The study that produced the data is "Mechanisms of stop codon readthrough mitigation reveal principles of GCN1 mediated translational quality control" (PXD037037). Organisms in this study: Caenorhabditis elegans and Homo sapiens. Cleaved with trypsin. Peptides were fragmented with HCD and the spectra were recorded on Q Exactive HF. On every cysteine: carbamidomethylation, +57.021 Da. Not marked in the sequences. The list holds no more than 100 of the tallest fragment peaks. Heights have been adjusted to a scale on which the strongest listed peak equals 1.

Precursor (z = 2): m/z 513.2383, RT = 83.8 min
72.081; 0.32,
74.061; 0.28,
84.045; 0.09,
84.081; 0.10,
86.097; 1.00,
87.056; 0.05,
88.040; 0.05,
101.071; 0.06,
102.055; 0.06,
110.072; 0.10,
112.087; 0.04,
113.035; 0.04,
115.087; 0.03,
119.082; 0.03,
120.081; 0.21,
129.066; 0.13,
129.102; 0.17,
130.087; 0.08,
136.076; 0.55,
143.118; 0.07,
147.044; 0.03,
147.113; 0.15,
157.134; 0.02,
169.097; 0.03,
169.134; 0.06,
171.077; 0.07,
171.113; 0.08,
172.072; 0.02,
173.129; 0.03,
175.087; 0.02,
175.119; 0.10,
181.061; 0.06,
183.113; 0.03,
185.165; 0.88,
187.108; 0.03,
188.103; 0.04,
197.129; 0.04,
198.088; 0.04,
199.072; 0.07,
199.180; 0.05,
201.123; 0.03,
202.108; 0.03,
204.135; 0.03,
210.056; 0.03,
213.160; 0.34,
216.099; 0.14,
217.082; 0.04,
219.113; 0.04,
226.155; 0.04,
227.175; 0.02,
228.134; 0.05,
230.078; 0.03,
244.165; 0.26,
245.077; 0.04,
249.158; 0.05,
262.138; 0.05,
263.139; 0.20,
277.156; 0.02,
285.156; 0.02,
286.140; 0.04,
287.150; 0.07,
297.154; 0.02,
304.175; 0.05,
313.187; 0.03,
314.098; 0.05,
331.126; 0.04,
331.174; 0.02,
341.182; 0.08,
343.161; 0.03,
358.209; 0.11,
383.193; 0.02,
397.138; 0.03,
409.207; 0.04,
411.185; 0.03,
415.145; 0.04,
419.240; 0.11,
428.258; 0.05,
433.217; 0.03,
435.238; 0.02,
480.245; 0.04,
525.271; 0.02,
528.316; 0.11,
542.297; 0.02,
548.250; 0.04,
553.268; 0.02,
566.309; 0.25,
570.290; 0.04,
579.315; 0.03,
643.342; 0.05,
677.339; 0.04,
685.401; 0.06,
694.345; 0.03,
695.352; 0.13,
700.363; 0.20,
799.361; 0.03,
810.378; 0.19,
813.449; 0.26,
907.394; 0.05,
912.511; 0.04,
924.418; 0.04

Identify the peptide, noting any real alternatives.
{"TNDEFRPF": 0.99}

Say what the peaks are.
m/z 263.14: y2
m/z 419.24: y3
m/z 566.31: y4
m/z 695.35: y5
m/z 810.38: y6
m/z 924.42: y7
m/z 216.10: b2
m/z 331.13: b3
m/z 677.34: y5-H2O
m/z 907.39: y7-NH3
m/z 198.09: b2-H2O
m/z 199.07: b2-NH3
m/z 314.10: b3-NH3
m/z 74.06: a1
m/z 188.10: a2
m/z 84.05: E-H2O immonium
m/z 87.06: N immonium
m/z 88.04: D immonium
m/z 102.06: E immonium
m/z 112.09: R-NH3 immonium
m/z 120.08: F immonium